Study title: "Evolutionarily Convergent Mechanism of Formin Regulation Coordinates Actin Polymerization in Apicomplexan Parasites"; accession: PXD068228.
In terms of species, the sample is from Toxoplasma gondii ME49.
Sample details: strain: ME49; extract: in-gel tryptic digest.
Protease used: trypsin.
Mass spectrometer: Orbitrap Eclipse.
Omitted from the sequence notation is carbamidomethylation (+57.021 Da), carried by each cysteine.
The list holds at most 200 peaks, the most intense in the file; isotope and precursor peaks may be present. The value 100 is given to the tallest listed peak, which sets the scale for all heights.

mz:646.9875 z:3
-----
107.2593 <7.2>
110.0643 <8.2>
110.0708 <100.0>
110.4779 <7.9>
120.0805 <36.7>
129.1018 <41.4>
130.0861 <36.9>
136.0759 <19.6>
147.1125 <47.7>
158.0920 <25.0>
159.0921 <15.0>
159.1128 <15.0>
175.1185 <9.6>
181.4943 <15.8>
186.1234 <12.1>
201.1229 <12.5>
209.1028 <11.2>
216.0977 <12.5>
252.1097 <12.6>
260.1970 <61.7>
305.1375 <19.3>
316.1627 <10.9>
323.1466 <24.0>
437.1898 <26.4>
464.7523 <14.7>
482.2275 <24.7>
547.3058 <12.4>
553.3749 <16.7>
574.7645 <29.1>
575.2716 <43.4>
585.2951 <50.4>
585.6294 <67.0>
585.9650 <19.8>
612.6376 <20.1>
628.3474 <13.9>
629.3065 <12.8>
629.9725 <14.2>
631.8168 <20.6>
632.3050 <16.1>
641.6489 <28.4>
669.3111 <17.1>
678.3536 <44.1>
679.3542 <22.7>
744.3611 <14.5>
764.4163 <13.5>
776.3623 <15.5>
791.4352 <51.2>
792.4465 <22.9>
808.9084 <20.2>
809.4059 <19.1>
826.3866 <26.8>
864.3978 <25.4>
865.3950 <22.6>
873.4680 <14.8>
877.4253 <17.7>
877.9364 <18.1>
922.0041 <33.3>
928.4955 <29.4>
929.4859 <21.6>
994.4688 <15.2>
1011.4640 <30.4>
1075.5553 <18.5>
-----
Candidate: NAHNVEQAFHIMASEIK
Conf.: 0.99
Mods: none
Formula: C84H131N25O26S
Mass error: -0.6 ppm
Matched intensity: 61%
Bonds covered: 10 of 16
Residues the ladder does not order: N1-A2, V5-A8, A13-E15
Interpreted peaks: 110.07 immonium H, 120.08 immonium F, 129.10 y1-H2O, 130.09 y1-NH3, 147.11 y1, 158.09 a2, 209.10 int(AH), 252.11 int(HN), 260.20 y2, 305.14 b3-H2O, 323.15 b3, 437.19 b4, 464.75 y8++, 547.31 y5, 574.76 b10++, 585.30 y15+++, 585.63 y15+++ iso1, 585.97 y15+++ iso2, 678.35 y6, 679.35 y6 iso1, 791.44 y7, 808.91 y14++, 809.41 y14++ iso1, 864.40 b8, 865.40 b8 iso1, 928.50 y8, 1011.46 b9, 1075.56 y9